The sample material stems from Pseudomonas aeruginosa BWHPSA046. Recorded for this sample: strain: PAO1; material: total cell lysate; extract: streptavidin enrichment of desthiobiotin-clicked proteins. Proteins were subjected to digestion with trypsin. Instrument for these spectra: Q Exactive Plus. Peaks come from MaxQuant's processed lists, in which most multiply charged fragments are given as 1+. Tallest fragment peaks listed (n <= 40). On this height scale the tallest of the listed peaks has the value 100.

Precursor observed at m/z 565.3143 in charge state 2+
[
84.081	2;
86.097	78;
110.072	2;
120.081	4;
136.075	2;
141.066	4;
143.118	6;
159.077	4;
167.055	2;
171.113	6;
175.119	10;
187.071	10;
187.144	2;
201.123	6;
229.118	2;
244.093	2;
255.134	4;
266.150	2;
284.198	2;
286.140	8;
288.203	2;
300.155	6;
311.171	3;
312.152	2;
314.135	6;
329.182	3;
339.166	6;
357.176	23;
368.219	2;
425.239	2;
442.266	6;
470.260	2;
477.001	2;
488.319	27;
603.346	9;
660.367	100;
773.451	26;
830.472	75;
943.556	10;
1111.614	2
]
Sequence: ADLGIGDSLIR (prob. 0.50); else GELGIGDSLIR (prob. 0.50)
Another sequence also explains some of the peaks.
Neutral mass: 1128.614 Da
Fragment assignments (first sequence): L/I immonium 86.097, int(LG-CO) 143.118, a2 159.077, int(LG) 171.113, y1 175.119, b2 187.071, int(SL) 201.123, int(DL) 229.118, int(LGI) 284.198, int(DLG) 286.140, y2 288.203, b3 300.155, a4 329.182, b4-H2O 339.166, b4 357.176, a5 442.266, b5 470.260, y4 488.319, y5 603.346, y6 660.367, y7 773.451, y8 830.472, y9 943.556